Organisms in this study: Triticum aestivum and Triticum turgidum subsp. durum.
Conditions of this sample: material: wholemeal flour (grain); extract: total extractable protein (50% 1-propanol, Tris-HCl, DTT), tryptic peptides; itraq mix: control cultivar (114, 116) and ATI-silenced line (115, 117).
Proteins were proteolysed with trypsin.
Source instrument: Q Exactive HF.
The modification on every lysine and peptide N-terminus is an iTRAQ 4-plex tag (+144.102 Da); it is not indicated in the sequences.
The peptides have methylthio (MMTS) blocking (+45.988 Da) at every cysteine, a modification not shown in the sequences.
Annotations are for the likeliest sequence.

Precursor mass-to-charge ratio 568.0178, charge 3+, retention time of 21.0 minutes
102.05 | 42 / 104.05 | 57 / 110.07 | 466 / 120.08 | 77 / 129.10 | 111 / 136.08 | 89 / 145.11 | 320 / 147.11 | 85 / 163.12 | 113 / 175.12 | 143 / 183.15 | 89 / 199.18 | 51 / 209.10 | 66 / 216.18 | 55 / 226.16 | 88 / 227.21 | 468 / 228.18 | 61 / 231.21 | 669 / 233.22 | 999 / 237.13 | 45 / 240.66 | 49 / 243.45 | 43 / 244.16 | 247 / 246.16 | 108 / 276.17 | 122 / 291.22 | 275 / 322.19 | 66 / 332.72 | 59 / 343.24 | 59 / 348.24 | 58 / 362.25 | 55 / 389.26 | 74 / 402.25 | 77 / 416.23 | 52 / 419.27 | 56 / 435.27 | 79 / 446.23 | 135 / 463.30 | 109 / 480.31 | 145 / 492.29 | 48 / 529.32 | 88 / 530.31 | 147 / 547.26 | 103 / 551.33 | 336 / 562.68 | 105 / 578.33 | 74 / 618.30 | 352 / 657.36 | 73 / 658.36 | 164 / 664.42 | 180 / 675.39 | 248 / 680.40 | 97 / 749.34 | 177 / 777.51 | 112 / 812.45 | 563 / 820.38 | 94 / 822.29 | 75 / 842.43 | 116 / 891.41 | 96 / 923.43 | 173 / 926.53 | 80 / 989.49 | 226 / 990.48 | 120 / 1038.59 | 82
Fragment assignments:
mz,ion
291.22,y1+
419.27,y2+
675.39,y4+
812.45,y5+
680.40,y10++
343.24,b2+
480.31,b3+
240.66,b3++
551.33,b4+
276.17,b4++
664.42,b5+
332.72,b5++
777.51,b6+
389.26,b6++
402.25,y2-NH3+
529.32,y3-H2O+
530.31,y3-NH3+
658.36,y4-NH3+
216.18,a1+
435.27,int(HAII)
492.29,int(ILHQ)
110.07,imm H
145.11,whole tag
Best hit: VVHAIILHQQQK (0.99)
Precursor mass error: +1.3 ppm; Share of listed intensity explained: 39%; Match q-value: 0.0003